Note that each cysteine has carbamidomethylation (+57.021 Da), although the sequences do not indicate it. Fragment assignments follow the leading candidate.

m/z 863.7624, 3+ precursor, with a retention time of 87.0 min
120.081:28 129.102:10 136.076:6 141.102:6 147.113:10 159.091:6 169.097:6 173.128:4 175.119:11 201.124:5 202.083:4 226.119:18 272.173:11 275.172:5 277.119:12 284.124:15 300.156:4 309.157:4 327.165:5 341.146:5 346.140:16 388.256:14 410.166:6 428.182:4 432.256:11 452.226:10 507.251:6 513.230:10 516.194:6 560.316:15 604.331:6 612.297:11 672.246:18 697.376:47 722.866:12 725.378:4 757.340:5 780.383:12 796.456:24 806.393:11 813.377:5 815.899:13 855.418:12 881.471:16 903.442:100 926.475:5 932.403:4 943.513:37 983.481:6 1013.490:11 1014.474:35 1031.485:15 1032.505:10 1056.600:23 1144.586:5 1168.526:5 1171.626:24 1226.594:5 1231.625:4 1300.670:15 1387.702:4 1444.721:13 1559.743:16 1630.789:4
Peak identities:
147.113 → y1
275.172 → y3
388.256 → y4
604.331 → y6
806.393 → y8
903.442 → y9
452.226 → y9^2
1144.586 → y11
1231.625 → y12
202.083 → b2
813.377 → b8
983.481 → b10
129.102 → y1-H2O
201.124 → y2-NH3
1013.490 → y10-H2O
1014.474 → y10-NH3
507.251 → y10-H2O^2
410.166 → b4-NH3
309.157 → int. PQT-H2O
327.165 → int. PQT
513.230 → int. PQTGE
516.194 → int. PSDTD
612.297 → int. PQTGEV
120.081 → imm. F
Top candidate: SNPQTGEVIGVFESIQPSDTDLGAK
Probability correct: 99%
Modified residues: none | Formula: C111H177N29O42 | Precursor error: +1.8 ppm | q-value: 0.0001 | Precursor neutral mass: 2588.265 Da | Residues whose order the peaks leave open: S1-N2, P3-V8, I9-G10, V11-E13, I15-Q16, S18-D19, T20-D21, G23-A24

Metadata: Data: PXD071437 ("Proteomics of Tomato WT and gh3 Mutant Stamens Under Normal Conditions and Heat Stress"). Organism of origin: Solanum lycopersicum. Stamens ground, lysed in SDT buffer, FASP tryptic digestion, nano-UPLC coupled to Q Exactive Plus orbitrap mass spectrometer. The sample: strain: Micro-Tom; material: stamens from 10 mm floral buds. Proteins were digested with trypsin.